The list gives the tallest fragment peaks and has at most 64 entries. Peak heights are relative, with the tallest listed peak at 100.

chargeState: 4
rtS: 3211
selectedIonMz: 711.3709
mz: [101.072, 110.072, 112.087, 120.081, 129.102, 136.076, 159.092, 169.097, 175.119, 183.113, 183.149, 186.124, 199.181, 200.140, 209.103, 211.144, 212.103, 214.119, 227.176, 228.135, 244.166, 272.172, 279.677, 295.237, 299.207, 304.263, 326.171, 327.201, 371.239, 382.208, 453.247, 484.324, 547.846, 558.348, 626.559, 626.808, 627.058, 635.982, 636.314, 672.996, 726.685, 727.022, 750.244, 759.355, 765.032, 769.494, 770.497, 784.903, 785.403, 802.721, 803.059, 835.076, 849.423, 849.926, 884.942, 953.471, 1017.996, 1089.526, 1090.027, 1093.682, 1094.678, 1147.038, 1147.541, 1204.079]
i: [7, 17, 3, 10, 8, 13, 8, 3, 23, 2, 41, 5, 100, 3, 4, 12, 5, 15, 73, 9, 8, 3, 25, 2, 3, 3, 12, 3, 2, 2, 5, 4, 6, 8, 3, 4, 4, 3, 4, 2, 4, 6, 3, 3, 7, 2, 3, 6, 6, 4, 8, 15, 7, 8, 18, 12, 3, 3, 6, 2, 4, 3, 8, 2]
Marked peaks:
a_2+	199.181
b_2+	227.176
int. IP-CO	183.149
y_4++	279.677
y_1+	175.119
y_14++	884.942
immonium H	110.072
y_21+++	835.076
immonium Y	136.076
int. PLD	326.171
y_15++	953.471
int. IP	211.144
int. NI	228.135
y_4+	558.348
immonium W	159.092
y_13++ isotope	849.926
y_20+++ isotope	803.059
y_19++ isotope	1147.541
y_19+++	765.032
y_13++	849.423
immonium Q	101.072
y_18+++ isotope	727.022
y_12++ isotope	785.403
y_18++ isotope	1090.027
y_12++	784.903
y_21++++ isotope	626.808
y_15+++ isotope	636.314
y_20+++	802.721
int. HA	209.103
y_18+++	726.685
y_21++++ 2nd isotope	627.058
y_18++	1089.526
y_21++++	626.559
y_15+++	635.982
y_19++	1147.038
immonium R-NH3	112.087
int. NI-CO	200.140
Call: ILIPLDGSQHAEAAYQWYLDNIRR (confidence 90%)
Mods: none
Mass error: -0.6 ppm
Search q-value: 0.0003

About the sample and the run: The sample material stems from Macrostomum lignano. Sample details: strain: DV1. The protease used was trypsin. The fragmentation method was HCD, and the measurements were made on Q Exactive.